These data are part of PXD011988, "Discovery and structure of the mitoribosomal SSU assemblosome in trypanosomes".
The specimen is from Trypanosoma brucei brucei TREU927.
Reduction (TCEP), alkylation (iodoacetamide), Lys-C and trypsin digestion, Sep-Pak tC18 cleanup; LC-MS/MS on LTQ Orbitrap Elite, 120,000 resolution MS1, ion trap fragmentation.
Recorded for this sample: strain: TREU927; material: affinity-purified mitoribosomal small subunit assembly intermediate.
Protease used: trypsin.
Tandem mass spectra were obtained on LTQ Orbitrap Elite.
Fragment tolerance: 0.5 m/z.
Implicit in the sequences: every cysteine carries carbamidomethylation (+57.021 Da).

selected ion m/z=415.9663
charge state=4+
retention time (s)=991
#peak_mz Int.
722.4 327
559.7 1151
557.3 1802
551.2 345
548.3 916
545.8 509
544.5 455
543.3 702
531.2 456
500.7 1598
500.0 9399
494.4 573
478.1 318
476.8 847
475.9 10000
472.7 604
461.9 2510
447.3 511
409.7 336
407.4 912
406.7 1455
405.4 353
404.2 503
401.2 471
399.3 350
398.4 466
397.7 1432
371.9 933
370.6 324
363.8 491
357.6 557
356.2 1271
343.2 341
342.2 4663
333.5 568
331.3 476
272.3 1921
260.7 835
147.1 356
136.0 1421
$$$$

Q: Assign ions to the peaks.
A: 147.1 y1, 331.3 y3, 543.3 y5, 272.3 y5^2, 397.7 y7^2, 447.3 y8^2, 475.9 y9^2, 557.3 y10^2, 371.9 y10^3, 461.9 y12^3, 500.0 y13^3, 548.3 b4, 356.2 b5^2, 559.7 b9^2, 722.4 b12^2, 136.0 immonium Y

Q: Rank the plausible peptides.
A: YDRLYGVNHPDIAK
Confidence: 99%

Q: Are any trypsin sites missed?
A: Missed sites: 1, after R3.

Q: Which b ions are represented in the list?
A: b4, b5, b9 and b12.

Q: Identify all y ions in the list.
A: y1, y3, y5, y7, y8, y9, y10, y12 and y13.